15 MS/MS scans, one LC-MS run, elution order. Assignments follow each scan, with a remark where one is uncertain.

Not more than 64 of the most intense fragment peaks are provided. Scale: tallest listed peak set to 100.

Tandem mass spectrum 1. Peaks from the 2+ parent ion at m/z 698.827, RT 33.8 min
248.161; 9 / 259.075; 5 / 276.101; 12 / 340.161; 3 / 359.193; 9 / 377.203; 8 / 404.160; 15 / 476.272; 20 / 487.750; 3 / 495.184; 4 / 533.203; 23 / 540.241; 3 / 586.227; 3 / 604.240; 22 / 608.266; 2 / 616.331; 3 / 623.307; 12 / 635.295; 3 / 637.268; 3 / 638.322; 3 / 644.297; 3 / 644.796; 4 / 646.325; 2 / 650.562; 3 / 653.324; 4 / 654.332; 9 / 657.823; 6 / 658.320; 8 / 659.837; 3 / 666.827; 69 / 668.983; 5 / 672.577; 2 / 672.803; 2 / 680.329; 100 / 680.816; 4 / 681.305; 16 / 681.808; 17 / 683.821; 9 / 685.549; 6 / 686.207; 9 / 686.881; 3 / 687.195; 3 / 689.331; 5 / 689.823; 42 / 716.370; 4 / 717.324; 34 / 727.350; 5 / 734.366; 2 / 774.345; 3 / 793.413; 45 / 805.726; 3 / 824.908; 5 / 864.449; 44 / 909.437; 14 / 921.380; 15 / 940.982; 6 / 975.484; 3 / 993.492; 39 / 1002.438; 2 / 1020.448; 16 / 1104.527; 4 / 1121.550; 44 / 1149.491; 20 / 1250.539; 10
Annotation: [(248.161, "y2"), (377.203, "y3"), (476.272, "y4"), (623.307, "y5"), (680.329, "y6"), (793.413, "y7"), (864.449, "y8"), (993.492, "y9"), (1121.550, "y10"), (276.101, "b2"), (404.160, "b3"), (533.203, "b4"), (604.240, "b5"), (717.324, "b6"), (774.345, "b7"), (921.380, "b8"), (1020.448, "b9"), (1149.491, "b10"), (1250.539, "b11"), (359.193, "y3-H2O"), (616.331, "y6-CH4SO"), (975.484, "y9-H2O"), (1104.527, "y10-NH3"), (259.075, "b2-NH3"), (340.161, "b3-CH4SO"), (540.241, "b5-CH4SO"), (586.227, "b5-H2O"), (653.324, "b6-CH4SO"), (1002.438, "b9-H2O"), (689.331, "a6"), (666.827, "prec-CH4SO++"), (689.823, "prec-H2O++")]
Proposed peptide: M[+15.9949]QQEALGM[+15.9949]VETK
Assignment confidence: confident, 99%
Theoretical neutral mass: 1395.6374 Da

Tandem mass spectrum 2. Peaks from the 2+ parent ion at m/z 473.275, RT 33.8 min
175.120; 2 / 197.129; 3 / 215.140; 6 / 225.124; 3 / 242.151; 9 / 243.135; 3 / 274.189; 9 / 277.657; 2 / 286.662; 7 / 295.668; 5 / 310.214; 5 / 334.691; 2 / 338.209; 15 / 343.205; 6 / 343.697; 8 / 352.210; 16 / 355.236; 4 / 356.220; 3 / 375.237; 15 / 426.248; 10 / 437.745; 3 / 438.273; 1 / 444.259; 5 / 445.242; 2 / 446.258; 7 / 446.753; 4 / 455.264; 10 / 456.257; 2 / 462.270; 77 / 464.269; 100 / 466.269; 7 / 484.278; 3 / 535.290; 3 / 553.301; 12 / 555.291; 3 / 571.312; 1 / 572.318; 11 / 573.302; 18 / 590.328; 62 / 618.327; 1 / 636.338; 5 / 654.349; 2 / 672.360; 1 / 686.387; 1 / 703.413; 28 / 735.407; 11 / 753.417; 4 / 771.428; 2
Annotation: [(175.120, "y1"), (274.189, "y2"), (375.237, "y3"), (462.270, "y4"), (590.328, "y5"), (295.668, "y5++"), (703.413, "y6"), (352.210, "y6++"), (243.135, "b2"), (356.220, "b3"), (484.278, "b4"), (571.312, "b5"), (672.360, "b6"), (771.428, "b7"), (444.259, "y4-H2O"), (445.242, "y4-NH3"), (572.318, "y5-H2O"), (573.302, "y5-NH3"), (286.662, "y5-H2O++"), (686.387, "y6-NH3"), (343.205, "y6-H2O++"), (343.697, "y6-NH3++"), (225.124, "b2-H2O"), (338.209, "b3-H2O"), (466.269, "b4-H2O"), (553.301, "b5-H2O"), (654.349, "b6-H2O"), (753.417, "b7-H2O"), (215.140, "a2"), (464.269, "prec-H2O++"), (242.151, "internal LQ"), (355.236, "internal LLQ")]
Proposed peptide: ELLQSTVR
Assignment confidence: fairly confident, 90%
Theoretical neutral mass: 944.5291 Da

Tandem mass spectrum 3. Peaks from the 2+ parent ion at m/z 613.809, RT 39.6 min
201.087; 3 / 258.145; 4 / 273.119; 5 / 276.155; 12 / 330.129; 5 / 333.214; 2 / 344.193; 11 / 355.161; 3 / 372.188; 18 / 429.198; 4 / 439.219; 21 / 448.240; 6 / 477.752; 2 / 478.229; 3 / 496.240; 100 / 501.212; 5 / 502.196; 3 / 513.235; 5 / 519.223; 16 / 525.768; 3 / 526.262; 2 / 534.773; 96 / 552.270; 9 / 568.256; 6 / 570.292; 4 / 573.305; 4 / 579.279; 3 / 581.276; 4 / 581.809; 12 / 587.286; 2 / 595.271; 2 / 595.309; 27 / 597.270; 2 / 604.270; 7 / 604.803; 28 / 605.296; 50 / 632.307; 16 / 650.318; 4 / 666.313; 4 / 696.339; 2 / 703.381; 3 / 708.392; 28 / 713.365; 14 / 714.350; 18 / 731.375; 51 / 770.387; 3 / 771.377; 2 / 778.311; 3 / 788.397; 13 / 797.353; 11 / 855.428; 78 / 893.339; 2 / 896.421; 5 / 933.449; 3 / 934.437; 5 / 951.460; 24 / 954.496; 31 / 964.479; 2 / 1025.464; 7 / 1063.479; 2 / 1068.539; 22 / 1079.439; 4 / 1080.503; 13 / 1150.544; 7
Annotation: [(276.155, "y2"), (439.219, "y3"), (496.240, "y4"), (595.309, "y5"), (708.392, "y6"), (855.428, "y7"), (954.496, "y8"), (477.752, "y8++"), (1068.539, "y9"), (534.773, "y9++"), (570.292, "y10++"), (273.119, "b3"), (372.188, "b4"), (519.223, "b5"), (632.307, "b6"), (731.375, "b7"), (788.397, "b8"), (951.460, "b9"), (1080.503, "b10"), (258.145, "y2-H2O"), (478.229, "y4-H2O"), (525.768, "y9-H2O++"), (526.262, "y9-NH3++"), (355.161, "b4-NH3"), (501.212, "b5-H2O"), (502.196, "b5-NH3"), (713.365, "b7-H2O"), (714.350, "b7-NH3"), (770.387, "b8-H2O"), (771.377, "b8-NH3"), (933.449, "b9-H2O"), (934.437, "b9-NH3"), (1063.479, "b10-NH3"), (344.193, "a4"), (703.381, "a7"), (581.809, "prec-CH4SO++"), (604.803, "prec-H2O++"), (605.296, "prec-NH3++")]
Proposed peptide: SANVM[+15.9949]LVGYEK
Assignment confidence: confident, 99%
Theoretical neutral mass: 1225.6013 Da

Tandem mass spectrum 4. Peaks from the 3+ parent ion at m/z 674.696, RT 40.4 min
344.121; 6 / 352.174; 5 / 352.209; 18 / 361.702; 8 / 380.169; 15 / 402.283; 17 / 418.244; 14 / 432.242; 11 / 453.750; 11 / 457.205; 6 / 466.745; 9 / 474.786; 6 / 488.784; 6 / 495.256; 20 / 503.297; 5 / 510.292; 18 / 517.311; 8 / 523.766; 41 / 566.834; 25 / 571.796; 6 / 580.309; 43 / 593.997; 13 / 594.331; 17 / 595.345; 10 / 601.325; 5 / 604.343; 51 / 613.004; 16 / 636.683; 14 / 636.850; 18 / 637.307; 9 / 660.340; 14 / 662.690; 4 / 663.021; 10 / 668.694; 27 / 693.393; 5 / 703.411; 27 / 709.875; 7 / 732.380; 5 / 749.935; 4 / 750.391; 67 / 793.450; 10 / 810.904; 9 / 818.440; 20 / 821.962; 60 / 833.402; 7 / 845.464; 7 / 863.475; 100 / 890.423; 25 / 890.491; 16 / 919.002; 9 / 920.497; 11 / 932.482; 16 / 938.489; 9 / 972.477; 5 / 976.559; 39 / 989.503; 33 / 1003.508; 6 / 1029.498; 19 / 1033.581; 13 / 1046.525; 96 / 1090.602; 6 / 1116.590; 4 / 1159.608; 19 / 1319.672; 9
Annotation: [(402.283, "y3"), (517.311, "y4"), (604.343, "y5"), (703.411, "y6"), (352.209, "y6++"), (818.440, "y7"), (932.482, "y8"), (466.745, "y8++"), (989.503, "y9"), (495.256, "y9++"), (1046.525, "y10"), (523.766, "y10++"), (1159.608, "y11"), (580.309, "y11++"), (636.850, "y12++"), (693.393, "y13++"), (749.935, "y14++"), (793.450, "y15++"), (821.962, "y16++"), (890.491, "y17++"), (919.002, "y18++"), (613.004, "y18+++"), (636.683, "y19+++"), (380.169, "b5"), (637.307, "b8"), (750.391, "b9"), (863.475, "b10"), (432.242, "b10++"), (976.559, "b11"), (488.784, "b11++"), (1033.581, "b12"), (1090.602, "b13"), (1319.672, "b15"), (660.340, "b15++"), (709.875, "b16++"), (810.904, "b18++"), (972.477, "y9-NH3"), (1029.498, "y10-NH3"), (571.796, "y11-NH3++"), (732.380, "b9-H2O"), (845.464, "b10-H2O"), (352.174, "a5"), (668.694, "prec-H2O+++"), (344.121, "internal GGND")]
Proposed peptide: GGAGHGSLIILGGNDVSDVKR
Assignment confidence: confident, 99%
Theoretical neutral mass: 2021.0654 Da

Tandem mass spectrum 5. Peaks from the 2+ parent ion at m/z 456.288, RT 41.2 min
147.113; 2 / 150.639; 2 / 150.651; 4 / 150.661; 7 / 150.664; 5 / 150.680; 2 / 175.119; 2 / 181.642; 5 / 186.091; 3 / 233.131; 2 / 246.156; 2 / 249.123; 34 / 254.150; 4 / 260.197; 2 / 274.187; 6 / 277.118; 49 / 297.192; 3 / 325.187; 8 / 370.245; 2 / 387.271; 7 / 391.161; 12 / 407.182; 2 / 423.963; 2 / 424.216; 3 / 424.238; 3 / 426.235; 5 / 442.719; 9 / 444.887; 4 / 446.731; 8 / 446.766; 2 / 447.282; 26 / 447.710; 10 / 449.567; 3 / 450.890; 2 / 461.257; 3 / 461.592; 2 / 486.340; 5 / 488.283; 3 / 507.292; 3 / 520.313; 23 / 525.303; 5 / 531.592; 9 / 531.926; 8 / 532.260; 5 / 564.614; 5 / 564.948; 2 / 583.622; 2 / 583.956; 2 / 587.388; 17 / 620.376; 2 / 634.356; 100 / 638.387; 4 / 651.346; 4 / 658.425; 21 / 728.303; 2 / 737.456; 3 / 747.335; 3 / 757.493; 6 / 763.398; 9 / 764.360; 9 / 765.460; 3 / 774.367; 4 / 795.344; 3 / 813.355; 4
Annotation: [(175.119, "y1"), (274.187, "y2"), (387.271, "y3"), (486.340, "y4"), (587.388, "y5"), (658.425, "y6"), (757.493, "y7"), (254.150, "b3"), (325.187, "b4"), (426.235, "b5"), (525.303, "b6"), (638.387, "b7"), (737.456, "b8"), (370.245, "y3-NH3"), (507.292, "b6-H2O"), (620.376, "b7-H2O"), (297.192, "a4"), (447.282, "prec-H2O++")]
Proposed peptide: GPVATVLVR
Assignment confidence: confident, 98%
Theoretical neutral mass: 910.5600 Da

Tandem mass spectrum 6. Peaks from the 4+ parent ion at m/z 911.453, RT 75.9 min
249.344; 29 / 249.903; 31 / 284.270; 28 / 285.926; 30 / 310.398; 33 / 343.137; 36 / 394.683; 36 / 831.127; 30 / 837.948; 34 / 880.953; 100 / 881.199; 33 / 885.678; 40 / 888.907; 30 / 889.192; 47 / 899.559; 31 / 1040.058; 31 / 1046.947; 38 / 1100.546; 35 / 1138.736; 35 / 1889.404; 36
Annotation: no assignments
Proposed peptide: unknown

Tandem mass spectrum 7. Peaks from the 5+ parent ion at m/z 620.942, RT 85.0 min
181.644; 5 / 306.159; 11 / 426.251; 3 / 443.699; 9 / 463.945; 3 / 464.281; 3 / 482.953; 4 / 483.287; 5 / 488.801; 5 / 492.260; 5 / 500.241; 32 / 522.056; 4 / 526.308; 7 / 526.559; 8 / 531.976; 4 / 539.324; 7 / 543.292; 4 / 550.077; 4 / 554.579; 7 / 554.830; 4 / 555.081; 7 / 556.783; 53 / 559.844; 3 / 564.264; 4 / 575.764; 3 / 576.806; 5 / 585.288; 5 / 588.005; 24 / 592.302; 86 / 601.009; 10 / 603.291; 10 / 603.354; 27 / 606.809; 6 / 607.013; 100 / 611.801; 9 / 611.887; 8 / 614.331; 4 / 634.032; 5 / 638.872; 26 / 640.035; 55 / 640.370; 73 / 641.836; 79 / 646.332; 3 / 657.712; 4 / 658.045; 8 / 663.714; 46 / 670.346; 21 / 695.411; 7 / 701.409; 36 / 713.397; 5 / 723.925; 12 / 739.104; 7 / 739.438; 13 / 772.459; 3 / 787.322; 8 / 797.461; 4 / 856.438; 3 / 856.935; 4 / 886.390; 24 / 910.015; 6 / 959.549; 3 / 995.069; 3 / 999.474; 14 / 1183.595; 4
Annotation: [(488.801, "y9++"), (539.324, "y10++"), (603.354, "y11++"), (638.872, "y12++"), (426.251, "y12+++"), (695.411, "y13++"), (463.945, "y13+++"), (723.925, "y14++"), (482.953, "y14+++"), (797.461, "y15++"), (531.976, "y15+++"), (588.005, "y17+++"), (910.015, "y18++"), (607.013, "y18+++"), (959.549, "y19++"), (640.035, "y19+++"), (995.069, "y20++"), (663.714, "y20+++"), (701.409, "y21+++"), (739.104, "y22+++"), (787.322, "b7"), (886.390, "b8"), (999.474, "b9"), (1183.595, "b11"), (464.281, "y13+++ 13C"), (483.287, "y14+++ 13C"), (640.370, "y19+++ 13C"), (739.438, "y22+++ 13C")]
Proposed peptide: QGTQQDEVIIAVGPAFGLAQTVNIVGLPHK
Assignment confidence: fairly confident, 90%
Theoretical neutral mass: 3099.6717 Da

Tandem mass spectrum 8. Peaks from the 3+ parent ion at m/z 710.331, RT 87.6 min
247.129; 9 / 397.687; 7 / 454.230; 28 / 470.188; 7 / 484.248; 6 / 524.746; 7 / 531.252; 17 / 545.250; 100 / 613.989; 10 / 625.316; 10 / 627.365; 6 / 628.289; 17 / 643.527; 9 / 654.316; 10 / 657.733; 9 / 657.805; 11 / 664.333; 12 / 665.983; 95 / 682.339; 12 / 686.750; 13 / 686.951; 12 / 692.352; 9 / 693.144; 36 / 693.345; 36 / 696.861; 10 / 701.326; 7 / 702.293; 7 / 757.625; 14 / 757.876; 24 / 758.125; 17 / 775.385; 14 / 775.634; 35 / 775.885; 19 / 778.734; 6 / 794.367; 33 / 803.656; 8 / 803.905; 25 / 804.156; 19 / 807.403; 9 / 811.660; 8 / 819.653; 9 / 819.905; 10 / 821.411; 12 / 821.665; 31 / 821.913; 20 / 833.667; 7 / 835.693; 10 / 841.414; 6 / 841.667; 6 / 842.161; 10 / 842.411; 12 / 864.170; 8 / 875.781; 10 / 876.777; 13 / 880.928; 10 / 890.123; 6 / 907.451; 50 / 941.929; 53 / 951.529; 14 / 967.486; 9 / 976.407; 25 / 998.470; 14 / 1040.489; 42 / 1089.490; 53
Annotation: no assignments
Proposed peptide: none found

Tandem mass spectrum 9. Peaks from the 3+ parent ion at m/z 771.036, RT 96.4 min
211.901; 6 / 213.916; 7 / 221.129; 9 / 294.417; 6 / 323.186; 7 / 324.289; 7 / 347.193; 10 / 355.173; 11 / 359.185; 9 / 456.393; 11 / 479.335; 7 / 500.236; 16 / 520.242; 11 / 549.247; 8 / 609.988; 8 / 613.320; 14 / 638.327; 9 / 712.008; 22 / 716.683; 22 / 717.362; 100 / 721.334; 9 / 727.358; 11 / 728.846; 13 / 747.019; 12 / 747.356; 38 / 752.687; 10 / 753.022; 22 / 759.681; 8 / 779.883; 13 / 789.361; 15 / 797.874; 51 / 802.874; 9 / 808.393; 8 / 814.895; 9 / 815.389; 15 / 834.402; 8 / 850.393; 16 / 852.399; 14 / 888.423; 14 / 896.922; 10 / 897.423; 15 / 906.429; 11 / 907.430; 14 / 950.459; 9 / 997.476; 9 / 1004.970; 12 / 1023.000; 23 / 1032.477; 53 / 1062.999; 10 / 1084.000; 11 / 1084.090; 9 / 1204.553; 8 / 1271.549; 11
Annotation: [(347.193, "y3"), (717.362, "y6"), (359.185, "y6++"), (728.846, "y12++"), (906.429, "y16++"), (747.356, "y20+++"), (500.236, "b5"), (613.320, "b6"), (727.358, "b7"), (1204.553, "b12"), (897.423, "y16-H2O++")]
Proposed peptide: AAEDIINGASFDYNLPC[+57.0215]IAEK
Assignment confidence: fairly confident, 90%
Theoretical neutral mass: 2310.0838 Da

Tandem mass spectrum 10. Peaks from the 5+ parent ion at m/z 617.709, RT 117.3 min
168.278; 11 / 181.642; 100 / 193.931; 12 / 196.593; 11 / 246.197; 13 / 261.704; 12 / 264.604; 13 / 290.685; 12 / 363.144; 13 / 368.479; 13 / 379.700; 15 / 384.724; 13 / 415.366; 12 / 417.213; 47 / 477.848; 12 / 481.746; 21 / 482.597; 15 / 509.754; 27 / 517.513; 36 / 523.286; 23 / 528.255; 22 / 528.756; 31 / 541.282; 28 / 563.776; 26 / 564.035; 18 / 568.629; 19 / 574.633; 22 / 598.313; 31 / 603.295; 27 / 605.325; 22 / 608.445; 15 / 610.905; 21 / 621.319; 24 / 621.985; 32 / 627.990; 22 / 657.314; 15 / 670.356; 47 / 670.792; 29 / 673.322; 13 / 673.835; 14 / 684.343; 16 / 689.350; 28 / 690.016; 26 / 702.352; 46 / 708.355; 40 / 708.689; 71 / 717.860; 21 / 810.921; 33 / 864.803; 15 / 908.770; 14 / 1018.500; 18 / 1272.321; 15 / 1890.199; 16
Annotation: no assignments
Proposed peptide: unidentified

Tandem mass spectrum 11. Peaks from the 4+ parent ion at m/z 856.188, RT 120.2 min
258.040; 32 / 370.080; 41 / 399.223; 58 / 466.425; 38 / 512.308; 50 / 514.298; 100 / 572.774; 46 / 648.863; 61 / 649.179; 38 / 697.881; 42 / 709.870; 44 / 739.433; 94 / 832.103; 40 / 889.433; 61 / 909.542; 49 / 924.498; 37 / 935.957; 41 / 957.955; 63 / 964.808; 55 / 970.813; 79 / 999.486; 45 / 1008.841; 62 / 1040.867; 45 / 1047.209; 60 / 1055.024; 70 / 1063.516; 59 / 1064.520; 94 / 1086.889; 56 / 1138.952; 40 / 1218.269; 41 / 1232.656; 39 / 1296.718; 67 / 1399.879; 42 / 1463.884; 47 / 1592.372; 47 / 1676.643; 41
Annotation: [(697.881, "y14++"), (1063.516, "y20++"), (399.223, "b4"), (512.308, "b5"), (739.433, "b8"), (909.542, "b10"), (1296.718, "b15")]
Proposed peptide: DGILIGGLGISGGSVEQDMDIAQTAIAAINVGTHQ
Assignment confidence: doubtful, 30%
Competing matches: DGILIGGIGISGGSVEQDMDIAQTAIAAINVGTHQ (doubtful, 30%)

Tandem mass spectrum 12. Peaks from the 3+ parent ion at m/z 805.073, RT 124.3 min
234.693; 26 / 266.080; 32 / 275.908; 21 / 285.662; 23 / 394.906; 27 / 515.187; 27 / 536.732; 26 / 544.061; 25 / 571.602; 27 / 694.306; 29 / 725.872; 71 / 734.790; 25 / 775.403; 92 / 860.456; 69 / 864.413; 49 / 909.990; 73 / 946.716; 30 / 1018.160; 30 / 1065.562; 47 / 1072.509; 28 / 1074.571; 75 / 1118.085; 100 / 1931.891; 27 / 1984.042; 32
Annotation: [(266.080, "y2"), (694.306, "y6"), (864.413, "y8"), (725.872, "b14++"), (775.403, "b15++"), (860.456, "b17++"), (909.990, "b18++"), (1074.571, "b21++"), (1118.085, "b22++"), (1065.562, "b21-H2O++")]
Proposed peptide: HVFSGPNEAIDLAVVGIVDTLSC[+57.0215]
Assignment confidence: fairly confident, 90%
Theoretical neutral mass: 2412.1995 Da | Source protein: Bacterial microcompartment shell vertex protein PduN (pduN, Q9XDN3) | Protein positions: 69-91

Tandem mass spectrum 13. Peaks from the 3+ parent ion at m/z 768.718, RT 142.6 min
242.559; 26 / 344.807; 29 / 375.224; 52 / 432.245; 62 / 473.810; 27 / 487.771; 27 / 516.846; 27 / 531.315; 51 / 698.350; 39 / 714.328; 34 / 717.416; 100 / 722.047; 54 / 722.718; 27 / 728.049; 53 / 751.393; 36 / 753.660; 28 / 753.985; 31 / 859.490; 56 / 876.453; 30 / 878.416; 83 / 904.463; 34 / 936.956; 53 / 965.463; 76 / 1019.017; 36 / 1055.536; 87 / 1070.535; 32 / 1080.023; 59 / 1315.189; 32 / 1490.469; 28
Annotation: no assignments
Proposed peptide: no reliable match

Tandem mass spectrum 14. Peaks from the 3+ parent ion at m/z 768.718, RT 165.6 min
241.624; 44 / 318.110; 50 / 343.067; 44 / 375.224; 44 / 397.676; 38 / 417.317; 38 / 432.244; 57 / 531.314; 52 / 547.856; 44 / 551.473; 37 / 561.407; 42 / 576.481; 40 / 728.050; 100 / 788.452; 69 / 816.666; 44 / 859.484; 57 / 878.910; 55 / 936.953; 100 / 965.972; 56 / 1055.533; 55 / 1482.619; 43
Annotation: no assignments
Proposed peptide: no reliable match

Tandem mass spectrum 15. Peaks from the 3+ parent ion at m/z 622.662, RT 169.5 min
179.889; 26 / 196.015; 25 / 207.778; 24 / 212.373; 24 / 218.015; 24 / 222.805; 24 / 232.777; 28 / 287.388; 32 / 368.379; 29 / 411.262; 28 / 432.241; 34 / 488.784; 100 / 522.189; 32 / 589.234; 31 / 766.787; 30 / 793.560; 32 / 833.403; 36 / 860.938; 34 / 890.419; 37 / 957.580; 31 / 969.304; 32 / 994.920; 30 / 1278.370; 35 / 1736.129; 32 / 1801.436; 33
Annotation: [(833.403, "y8"), (890.419, "y9"), (432.241, "b10++"), (488.784, "b11++")]
Proposed peptide: GGAGHGSLIILGGNDVSDVK
Assignment confidence: tentative, 60%

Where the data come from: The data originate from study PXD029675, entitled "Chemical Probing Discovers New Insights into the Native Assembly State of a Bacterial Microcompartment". Species: Salmonella enterica subsp. enterica serovar Typhimurium str. LT2. Sample details: strain: LT2; treatment: DSSO cross-linker. The protease here was trypsin. Fragmentation by CID; spectra measured on Orbitrap Fusion Lumos.